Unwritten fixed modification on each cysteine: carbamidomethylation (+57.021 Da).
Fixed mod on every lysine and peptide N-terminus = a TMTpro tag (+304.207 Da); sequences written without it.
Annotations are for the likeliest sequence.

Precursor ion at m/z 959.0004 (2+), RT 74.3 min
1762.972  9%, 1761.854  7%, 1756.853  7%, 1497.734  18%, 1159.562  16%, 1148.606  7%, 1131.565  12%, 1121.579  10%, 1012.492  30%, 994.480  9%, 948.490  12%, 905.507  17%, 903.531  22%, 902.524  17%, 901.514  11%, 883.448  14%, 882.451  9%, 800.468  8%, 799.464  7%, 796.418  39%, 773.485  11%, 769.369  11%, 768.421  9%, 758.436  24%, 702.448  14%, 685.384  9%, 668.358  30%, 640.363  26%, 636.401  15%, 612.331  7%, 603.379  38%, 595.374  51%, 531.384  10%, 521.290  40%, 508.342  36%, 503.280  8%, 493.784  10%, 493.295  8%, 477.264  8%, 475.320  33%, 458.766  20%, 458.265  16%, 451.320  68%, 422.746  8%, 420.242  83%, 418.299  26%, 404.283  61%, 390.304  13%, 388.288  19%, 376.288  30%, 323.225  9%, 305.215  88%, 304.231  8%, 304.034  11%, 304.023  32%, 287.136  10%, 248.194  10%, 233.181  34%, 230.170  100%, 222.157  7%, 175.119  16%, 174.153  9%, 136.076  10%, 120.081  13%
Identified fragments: 451.32 -> y1, 508.34 -> y2, 595.37 -> y3, 758.44 -> y4, 905.51 -> y5, 1121.58 -> y7, 420.24 -> b1, 521.29 -> b2, 668.36 -> b3, 796.42 -> b4, 883.45 -> b5, 1012.49 -> b6, 1159.56 -> b7, 503.28 -> b2-18, 994.48 -> b6-18, 493.30 -> a2, 640.36 -> a3, 768.42 -> a4, 1131.57 -> a7, 120.08 -> imm. F, 136.08 -> imm. Y, 305.22 -> cleaved tag
Possible identities:
- DTFQSEFYSGK - very high, 99%
Theoretical neutral mass: 1915.9813 Da | Error: +2.6 ppm | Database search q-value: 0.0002 | Measured neutral mass: 1915.986 Da
Another precursor seems to contribute: VAQVAEITYGQK (2+), giving 475.32 -> b2, 603.38 -> b3, 636.40 -> y3, 702.45 -> b4, 773.49 -> b5, 799.46 -> y4, 902.52 -> b6

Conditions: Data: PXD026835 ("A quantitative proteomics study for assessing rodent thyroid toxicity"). Sampled organism(s): Rattus norvegicus. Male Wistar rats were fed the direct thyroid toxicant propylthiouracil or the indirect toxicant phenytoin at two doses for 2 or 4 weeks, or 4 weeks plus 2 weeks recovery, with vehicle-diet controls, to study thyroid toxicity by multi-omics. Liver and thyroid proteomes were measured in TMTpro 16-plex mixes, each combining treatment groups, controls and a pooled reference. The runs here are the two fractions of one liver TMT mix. Recorded for this sample: strain: Wistar (RjHan:WI), male; material: liver; fraction: 1. The sample was digested using trypsin. The mass spectrometer used was Q Exactive HF, with HCD as the fragmentation method.